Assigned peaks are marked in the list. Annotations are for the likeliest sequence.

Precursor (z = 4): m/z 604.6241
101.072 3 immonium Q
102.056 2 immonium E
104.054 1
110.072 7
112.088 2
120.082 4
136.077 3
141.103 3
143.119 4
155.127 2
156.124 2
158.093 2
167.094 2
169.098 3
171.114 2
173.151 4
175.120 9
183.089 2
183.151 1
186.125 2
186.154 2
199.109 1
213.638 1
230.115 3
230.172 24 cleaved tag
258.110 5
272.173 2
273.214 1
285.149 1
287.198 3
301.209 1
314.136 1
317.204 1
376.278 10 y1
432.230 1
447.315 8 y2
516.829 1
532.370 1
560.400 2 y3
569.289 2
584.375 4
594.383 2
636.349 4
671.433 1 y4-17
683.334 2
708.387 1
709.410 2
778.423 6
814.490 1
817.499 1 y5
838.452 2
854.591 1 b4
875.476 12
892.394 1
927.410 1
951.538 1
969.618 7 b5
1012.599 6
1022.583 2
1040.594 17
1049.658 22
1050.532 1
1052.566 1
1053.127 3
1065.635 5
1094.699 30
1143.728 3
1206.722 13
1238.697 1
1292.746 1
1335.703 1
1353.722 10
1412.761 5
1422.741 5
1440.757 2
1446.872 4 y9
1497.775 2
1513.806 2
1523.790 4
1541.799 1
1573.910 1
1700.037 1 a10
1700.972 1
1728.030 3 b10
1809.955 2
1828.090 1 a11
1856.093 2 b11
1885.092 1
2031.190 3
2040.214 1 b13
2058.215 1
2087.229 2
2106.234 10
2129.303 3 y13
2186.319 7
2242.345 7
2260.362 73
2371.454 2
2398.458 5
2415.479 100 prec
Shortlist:
1) [TMT6plex]-GPIK[TMT6plex]DNTGK[TMT6plex]EQLAK[TMT6plex] | 90%
Mods: a TMT 6/10/11-plex tag on the N-terminus, a TMT 6/10/11-plex tag on K4, a TMT 6/10/11-plex tag on K9 and a TMT 6/10/11-plex tag on K14
Theoretical neutral mass: 2414.4668 Da
Bond coverage: 8 of 13
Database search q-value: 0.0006
Neutral mass: 2414.467 Da
Order not fixed by the main ion series: P2-K4, N6-K9

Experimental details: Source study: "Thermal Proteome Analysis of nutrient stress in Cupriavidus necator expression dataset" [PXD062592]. The origin of the sample is Cupriavidus necator H16. Sample details: strain: H16; material: cells. Peptides were generated by digestion with trypsin. The data come from Q Exactive. The software merged each recognised isotope cluster into one peak at charge 1.